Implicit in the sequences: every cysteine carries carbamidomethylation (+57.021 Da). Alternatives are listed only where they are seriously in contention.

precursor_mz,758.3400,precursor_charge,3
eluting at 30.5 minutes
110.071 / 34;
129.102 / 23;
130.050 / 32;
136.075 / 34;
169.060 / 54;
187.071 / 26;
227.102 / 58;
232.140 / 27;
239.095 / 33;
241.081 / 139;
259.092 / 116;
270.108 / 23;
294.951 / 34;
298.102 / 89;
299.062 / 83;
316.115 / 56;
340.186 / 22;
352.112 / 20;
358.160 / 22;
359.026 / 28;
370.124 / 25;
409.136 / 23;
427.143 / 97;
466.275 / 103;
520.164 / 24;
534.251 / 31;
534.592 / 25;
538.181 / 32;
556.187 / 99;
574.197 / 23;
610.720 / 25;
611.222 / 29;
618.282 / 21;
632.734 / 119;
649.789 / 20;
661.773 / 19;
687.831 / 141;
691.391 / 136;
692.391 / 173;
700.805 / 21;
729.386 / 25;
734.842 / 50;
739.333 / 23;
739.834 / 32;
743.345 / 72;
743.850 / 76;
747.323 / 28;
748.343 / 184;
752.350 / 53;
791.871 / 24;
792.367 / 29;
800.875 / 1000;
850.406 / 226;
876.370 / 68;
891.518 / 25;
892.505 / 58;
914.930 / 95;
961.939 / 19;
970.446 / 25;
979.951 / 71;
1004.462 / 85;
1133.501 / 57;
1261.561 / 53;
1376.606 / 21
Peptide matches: {"EGEEEVPEIQEKEEQEEGR": "99%"}
Modifications: none; Chemical formula: C92H145N25O42; Monoisotopic mass: 2271.9979 Da; Backbone bonds with an ion: 14 of 18; Taxon: Homo sapiens; Precursor neutral mass: 2271.998 Da; Residues the ladder does not order: E1-G2, Q15-E17, G18-R19
Fragment assignments: 232.140 (y2 +GR), 618.282 (y5 +QEE), 747.323 (y6 +E), 876.370 (y7 +E), 1004.462 (y8 +K), 1133.501 (y9 +E), 1261.561 (y10 +Q), 687.831 (y11²⁺ +I), 752.350 (y12²⁺ +E), 800.875 (y13²⁺ +P), 850.406 (y14²⁺ +V), 914.930 (y15²⁺ +E), 187.071 (b2 +EG), 316.115 (b3 +E), 574.197 (b5 +EE), 743.345 (y12-H2O²⁺), 791.871 (y13-H2O²⁺), 792.367 (y13-NH3²⁺), 970.446 (y16-H2O²⁺), 169.060 (b2-H2O), 298.102 (b3-H2O), 427.143 (b4-H2O), 556.187 (b5-H2O), 227.102 (internal PE), 241.081 (internal EE-H2O), 259.092 (internal EE), 340.186 (internal PEI), 358.160 (internal EEV), 743.850 (y12-H2O²⁺ M+1)

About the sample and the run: organism=Homo sapiens. The enzyme used for digestion was trypsin. Method used for fragmentation: HCD.